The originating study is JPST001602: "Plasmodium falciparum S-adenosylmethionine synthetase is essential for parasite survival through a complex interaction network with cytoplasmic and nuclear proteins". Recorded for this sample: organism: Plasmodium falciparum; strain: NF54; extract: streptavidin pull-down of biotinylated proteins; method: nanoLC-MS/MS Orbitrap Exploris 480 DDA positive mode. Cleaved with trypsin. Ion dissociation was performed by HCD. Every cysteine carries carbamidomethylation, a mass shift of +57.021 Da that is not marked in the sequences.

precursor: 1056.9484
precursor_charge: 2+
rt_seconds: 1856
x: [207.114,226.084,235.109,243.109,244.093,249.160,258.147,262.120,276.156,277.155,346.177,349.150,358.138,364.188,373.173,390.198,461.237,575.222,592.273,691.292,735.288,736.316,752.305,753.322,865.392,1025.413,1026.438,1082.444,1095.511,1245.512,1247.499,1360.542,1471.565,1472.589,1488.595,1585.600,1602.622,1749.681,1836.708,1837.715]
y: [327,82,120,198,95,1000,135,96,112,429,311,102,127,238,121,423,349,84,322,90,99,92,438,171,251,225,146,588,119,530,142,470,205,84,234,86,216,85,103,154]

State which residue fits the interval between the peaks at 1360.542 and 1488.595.
The distance between the peaks is 128.053, which fits the residue mass of glutamine (Q), 128.059.

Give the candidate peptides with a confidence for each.
YISFNQDYGCLCMANEK (99%)

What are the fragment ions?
{"249.160": "a2", "1082.444": "y9", "1245.512": "y10", "1360.542": "y11", "752.305": "y6", "277.155": "b2", "390.198": "y3", "461.237": "y4", "207.114": "int. SF-CO", "592.273": "y5", "346.177": "b3-H2O", "865.392": "y7", "364.188": "b3", "1488.595": "y12", "1025.413": "y8", "1602.622": "y13", "1471.565": "y12-NH3", "243.109": "int. NQ", "1837.715": "b15", "258.147": "y2-H2O", "358.138": "int. NQD", "373.173": "y3-NH3", "235.109": "int. SF", "276.156": "y2", "1836.708": "y15", "349.150": "int. SFN", "735.288": "y6-NH3", "262.120": "int. FN", "244.093": "int. QD", "736.316": "b6-NH3", "1585.600": "y13-NH3", "1749.681": "y14"}

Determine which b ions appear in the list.
b2, b3 and b15.